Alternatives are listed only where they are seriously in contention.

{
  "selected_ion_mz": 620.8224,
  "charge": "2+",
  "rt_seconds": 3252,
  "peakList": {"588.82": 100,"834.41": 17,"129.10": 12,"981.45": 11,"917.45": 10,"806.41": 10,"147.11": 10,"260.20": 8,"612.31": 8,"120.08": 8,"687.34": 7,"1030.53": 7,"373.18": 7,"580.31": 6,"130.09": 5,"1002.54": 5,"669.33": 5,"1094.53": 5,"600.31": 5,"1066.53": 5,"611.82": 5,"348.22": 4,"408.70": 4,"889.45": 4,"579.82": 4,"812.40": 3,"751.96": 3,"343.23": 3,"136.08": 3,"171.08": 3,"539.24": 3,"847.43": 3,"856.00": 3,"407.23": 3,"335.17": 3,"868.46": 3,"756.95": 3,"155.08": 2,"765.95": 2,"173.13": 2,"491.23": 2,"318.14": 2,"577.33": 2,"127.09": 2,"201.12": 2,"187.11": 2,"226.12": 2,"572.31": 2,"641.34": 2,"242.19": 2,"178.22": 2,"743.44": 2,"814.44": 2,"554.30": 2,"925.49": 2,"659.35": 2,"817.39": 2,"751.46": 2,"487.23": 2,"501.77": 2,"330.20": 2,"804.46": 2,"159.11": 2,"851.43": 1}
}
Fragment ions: {"Imm-F": 120.08, "y1-H2O": 129.10, "y1-NH3": 130.09, "y1": 147.11, "y2-H2O": 242.19, "y2": 260.20, "b6-H2O^2": 335.17, "y3-CH4SO": 343.23, "b3": 373.18, "y3": 407.23, "b7-H2O^2": 408.70, "b4": 487.23, "b8^2": 491.23, "y4": 554.30, "a5": 572.31, "y5-CH4SO": 577.33, "precursor-CH4SO^2": 588.82, "b5": 600.31, "precursor-H2O^2": 611.82, "precursor-NH3^2": 612.31, "y5": 641.34, "a6": 659.35, "b6-H2O": 669.33, "b6": 687.34, "y7-CH4SO": 804.46, "a7": 806.41, "b7-NH3": 817.39, "b7": 834.41, "y7-NH3": 851.43, "y7": 868.46, "b8-CH4SO": 917.45, "b8": 981.45, "b9-CH4SO": 1030.53, "a9": 1066.53, "b9": 1094.53}
Interpretation: RTDNISFM(+15.99)LK, probability 99%
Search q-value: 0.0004
Organism: Homo sapiens
Order not fixed by the main ion series: R1-D3

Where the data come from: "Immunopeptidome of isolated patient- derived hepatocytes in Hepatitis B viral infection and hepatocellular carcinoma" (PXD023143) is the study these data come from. The sample was taken from Homo sapiens. Sample conditions: extract: HLA-I bound peptides (immunoprecipitation). Digestion protocol: none (no protease). Tandem mass spectra were obtained on Orbitrap Fusion Lumos by means of HCD fragmentation.